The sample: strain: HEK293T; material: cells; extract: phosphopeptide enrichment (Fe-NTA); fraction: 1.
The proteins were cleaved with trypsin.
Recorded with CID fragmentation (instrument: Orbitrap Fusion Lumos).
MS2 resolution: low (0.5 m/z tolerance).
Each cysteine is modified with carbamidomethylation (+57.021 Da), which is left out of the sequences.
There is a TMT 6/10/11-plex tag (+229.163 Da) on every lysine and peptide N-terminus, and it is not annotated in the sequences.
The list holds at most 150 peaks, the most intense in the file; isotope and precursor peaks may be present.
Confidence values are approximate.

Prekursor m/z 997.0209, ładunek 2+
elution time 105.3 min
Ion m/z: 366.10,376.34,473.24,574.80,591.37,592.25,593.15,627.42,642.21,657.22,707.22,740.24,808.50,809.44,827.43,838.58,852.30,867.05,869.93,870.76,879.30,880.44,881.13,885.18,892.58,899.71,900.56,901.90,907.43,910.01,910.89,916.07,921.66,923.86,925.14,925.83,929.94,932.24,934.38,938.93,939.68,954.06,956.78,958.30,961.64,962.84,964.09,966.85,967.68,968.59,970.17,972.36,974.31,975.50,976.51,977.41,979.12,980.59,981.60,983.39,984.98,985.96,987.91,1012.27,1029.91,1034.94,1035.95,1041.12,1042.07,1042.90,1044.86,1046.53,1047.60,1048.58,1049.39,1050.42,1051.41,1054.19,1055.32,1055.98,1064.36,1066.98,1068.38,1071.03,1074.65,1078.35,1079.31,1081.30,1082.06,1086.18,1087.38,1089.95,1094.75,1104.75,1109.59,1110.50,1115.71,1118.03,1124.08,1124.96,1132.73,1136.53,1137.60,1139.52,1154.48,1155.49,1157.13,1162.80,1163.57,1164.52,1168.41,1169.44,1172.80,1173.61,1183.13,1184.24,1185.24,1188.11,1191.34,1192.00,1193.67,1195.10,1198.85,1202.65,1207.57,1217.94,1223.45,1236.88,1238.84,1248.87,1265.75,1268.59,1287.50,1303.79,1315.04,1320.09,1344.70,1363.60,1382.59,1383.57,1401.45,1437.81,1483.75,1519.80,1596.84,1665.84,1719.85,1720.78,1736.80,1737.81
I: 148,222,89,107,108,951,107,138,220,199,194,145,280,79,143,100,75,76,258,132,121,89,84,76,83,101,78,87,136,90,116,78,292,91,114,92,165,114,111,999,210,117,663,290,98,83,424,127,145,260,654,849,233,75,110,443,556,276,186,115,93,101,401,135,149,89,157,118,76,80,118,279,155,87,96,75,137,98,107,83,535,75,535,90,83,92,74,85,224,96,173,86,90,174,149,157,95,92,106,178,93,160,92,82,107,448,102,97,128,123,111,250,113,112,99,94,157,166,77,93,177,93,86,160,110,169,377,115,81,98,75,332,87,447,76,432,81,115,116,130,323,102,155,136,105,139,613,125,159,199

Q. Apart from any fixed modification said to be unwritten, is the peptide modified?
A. Yes. Present: phosphorylation on S1.

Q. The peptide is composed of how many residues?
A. It contains 13 residues.

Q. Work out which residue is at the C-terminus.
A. K (lysine).

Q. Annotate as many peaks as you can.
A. 592.25 (y3+); 1068.38 (y7+); 1155.49 (y8+); 1303.79 (b10-H3PO4+); 987.91 (parent-H2O++); 1268.59 (y9+); 1401.45 (b10+); 808.50 (y5+); 974.31 (b7-H3PO4+); 376.34 (y1+); 707.22 (y4+ or b4-H2O+); 1483.75 (y11+); 740.24 (b5-H3PO4+); 827.43 (b6-H3PO4+); 627.42 (b4-H3PO4+); 1519.80 (b12-H3PO4+); 907.43 (b6-H2O+); 1383.57 (b10-H2O+); 1382.59 (y10+); 1168.41 (b8-NH3+); 1055.32 (b7-NH3+); 1596.84 (y12+); 809.44 (y5+ isotope); 975.50 (b7-H3PO4+ isotope)

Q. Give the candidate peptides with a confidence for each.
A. S(ph)LTNLSFLTDSEK
Chance of being right: 95%